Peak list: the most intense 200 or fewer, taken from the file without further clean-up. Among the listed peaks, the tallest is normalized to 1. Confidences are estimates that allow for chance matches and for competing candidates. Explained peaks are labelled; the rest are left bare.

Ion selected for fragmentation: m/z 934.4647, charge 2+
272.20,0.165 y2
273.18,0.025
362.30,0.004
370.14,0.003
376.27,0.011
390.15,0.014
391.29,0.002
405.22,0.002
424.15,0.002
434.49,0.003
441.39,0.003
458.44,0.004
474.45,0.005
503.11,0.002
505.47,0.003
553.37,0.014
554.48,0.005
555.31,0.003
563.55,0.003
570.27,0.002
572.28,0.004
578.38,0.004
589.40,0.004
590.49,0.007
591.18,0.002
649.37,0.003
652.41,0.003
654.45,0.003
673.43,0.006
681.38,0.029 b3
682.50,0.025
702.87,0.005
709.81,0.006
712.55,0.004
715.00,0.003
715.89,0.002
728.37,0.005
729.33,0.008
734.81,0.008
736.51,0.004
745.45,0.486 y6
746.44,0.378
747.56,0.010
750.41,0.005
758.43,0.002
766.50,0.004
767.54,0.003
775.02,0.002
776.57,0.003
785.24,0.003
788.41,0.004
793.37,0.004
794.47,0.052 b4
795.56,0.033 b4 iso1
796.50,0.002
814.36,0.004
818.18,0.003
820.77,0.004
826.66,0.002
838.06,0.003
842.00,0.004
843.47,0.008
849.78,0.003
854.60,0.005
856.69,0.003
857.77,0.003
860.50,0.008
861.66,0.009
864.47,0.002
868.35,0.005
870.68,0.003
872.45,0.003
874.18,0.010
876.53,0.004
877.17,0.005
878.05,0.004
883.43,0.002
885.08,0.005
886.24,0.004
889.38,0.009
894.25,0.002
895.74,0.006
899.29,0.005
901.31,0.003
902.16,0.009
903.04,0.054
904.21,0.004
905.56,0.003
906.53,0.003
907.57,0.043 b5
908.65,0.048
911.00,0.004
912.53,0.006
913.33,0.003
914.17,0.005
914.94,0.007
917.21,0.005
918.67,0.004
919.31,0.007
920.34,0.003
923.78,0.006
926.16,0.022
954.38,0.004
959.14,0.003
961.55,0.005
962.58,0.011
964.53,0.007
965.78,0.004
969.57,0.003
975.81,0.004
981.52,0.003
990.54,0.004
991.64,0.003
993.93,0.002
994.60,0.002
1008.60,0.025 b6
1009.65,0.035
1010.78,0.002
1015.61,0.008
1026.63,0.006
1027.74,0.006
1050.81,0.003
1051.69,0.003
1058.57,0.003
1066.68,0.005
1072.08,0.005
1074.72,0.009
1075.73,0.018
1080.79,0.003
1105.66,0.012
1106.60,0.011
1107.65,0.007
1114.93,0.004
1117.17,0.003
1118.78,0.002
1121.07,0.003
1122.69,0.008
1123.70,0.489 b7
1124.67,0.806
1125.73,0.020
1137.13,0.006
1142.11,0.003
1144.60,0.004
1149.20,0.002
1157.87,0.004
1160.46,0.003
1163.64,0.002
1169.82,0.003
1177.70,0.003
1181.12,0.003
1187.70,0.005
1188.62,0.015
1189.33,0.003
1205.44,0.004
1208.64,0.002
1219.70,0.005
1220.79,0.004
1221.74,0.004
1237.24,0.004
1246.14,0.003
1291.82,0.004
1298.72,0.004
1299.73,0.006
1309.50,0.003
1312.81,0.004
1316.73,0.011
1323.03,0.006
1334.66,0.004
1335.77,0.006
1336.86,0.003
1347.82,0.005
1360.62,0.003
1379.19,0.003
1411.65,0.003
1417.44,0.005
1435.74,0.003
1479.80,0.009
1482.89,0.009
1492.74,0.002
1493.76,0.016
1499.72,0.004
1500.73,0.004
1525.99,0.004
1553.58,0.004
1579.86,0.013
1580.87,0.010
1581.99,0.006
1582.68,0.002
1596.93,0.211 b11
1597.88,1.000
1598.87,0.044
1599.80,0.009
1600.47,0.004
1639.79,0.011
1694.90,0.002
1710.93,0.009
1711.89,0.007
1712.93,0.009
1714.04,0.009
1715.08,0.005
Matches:
1. [TMT6plex]-C[Carbamidomethyl]YQILTDPNFDPR, firm
Modifications: a TMT 6/10/11-plex tag on the N-terminus and carbamidomethylation on C1
Molecular formula: C80[13C]4H127N20[15N]O25S
Monoisotopic mass: 1866.9137 Da
Cleavages seen: 6 of 12
Source protein: Importin-8 (IPO8, O15397)
Species: Homo sapiens
Termini: one end was not made by the enzyme
Order not fixed by the main ion series: C1-Q3, P8-D11, P12-R13

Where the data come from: The sample analysed here came from Homo sapiens. Recorded for this sample: run type: fraction series; strain: Jurkat; material: cells; health: T-cell acute lymphoblastic leukemia cell line; time: 4 hours; tmt channels: vehicle (DMSO) x3, ALV1 1 µM, ALV2 1 µM; fraction: 20. Protease for the digest: trypsin. The measurements used Orbitrap Fusion Lumos as the mass spectrometer and CID for fragmentation. Fragment m/z values are accurate only to about 0.5.